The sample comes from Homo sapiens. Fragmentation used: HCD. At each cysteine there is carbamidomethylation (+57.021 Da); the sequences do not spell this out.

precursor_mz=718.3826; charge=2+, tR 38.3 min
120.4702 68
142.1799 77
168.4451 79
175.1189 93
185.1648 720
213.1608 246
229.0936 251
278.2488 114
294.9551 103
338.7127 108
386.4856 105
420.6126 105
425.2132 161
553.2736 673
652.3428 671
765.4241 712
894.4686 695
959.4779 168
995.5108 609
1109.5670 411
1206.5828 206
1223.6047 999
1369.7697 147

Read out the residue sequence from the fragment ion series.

The precursor sits at m/z 718.3826 with charge 2+, so the neutral mass is 1434.751 Da.

y series, read from the C-terminus, beginning at water plus a proton (19.018):
y1 175.1189: +156.1011 = R
y3 425.2132: +250.0943 = maybe S + Y; order not shown
y4 553.2736: +128.0604 = Q
y5 652.3428: +99.0692 = V
y6 765.4241: +113.0813 = L/I
y7 894.4686: +129.0445 = E
y8 995.5108: +101.0422 = T
y9 1109.5670: +114.0562 = N
y10 1223.6047: +114.0377 = N
End of the y ladder to MH+: 212.15 = maybe L/I + V; order not shown

What the steps support is <gap 212.15>NNTELVQ<gap 250.0943>R; they leave the rest open. L stands for leucine or isoleucine, which have the same mass.

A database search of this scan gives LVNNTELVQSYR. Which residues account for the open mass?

LV weighs 212.152, for the gap of 212.15.
SY weighs 250.095, for the gap of 250.0943.
Whole peptide: calculated 1434.747 Da, measured 1434.751.

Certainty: near certain
Marked peaks: y10 at 1223.60 | a2 at 185.16 | y6 at 765.42 | y7 at 894.47 | y4 at 553.27 | y5 at 652.34 | y8 at 995.51 | y9 at 1109.57 | internal NN at 229.09 | b2 at 213.16 | y10-NH3 at 1206.58 | y3 at 425.21 | y1 at 175.12